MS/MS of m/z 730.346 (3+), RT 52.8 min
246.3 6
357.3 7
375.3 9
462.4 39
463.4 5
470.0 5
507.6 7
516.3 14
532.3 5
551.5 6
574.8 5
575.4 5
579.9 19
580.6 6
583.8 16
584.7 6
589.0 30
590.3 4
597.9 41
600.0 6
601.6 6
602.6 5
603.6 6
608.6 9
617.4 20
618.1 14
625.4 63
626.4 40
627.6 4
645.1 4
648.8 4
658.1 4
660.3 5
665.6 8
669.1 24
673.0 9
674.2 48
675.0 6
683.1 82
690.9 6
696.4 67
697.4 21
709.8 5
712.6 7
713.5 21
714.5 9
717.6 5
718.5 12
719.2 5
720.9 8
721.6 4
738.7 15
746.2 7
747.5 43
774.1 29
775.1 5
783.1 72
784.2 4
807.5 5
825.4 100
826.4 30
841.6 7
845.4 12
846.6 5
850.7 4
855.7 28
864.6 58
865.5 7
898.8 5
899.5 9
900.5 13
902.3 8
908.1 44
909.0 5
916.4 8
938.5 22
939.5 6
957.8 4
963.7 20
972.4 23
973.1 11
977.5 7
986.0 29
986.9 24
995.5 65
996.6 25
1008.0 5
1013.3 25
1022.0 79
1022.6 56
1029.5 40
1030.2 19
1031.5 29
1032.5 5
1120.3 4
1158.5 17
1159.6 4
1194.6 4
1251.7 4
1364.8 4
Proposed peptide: MSGNGRELGEYGLEAYSEVK
P(correct): 99%
Also possible: none
Chemical formula: C93H145N25O34S; Calculated mass: 2188.0106 Da; Neutral mass: 2188.016 Da; Residues whose order the peaks leave open: G3-N4, G5-L8
Labelled peaks:
| m/z | ion |
|---|---|
| 246.3 | y2 |
| 375.3 | y3 |
| 462.4 | y4 |
| 625.4 | y5 |
| 696.4 | y6 |
| 825.4 | y7 |
| 938.5 | y8 |
| 995.5 | y9 |
| 1158.5 | y10 |
| 579.9 | y10++ |
| 673.0 | y12++ |
| 900.5 | y16++ |
| 986.0 | y18++ |
| 1029.5 | y19++ |
| 845.4 | b8 |
| 902.3 | b9 |
| 1031.5 | b10 |
| 516.3 | b10++ |
| 1194.6 | b11 |
| 597.9 | b11++ |
| 1251.7 | b12 |
| 1364.8 | b13 |
| 683.1 | b13++ |
| 747.5 | b14++ |
| 783.1 | b15++ |
| 864.6 | b16++ |
| 908.1 | b17++ |
| 972.4 | b18++ |
| 1022.0 | b19++ |
| 357.3 | y3-H2O |
| 807.5 | y7-H2O |
| 617.4 | b12-H2O++ |
| 774.1 | b15-H2O++ |
| 463.4 | y4 isotope |
| 697.4 | y6 isotope |
| 826.4 | y7 isotope |
| 846.6 | b8 isotope |
| 939.5 | y8 isotope |
| 996.6 | y9 isotope |
| 1032.5 | b10 isotope |
| 1159.6 | y10 isotope |

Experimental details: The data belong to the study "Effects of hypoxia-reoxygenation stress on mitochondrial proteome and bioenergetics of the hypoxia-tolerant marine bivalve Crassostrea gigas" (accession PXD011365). Sample origin: Magallana gigas. Sample conditions: material: gill mitochondria. The protease used was trypsin. Fragmentation = CID. Fragments were measured at unit resolution, so match them within 0.5 m/z.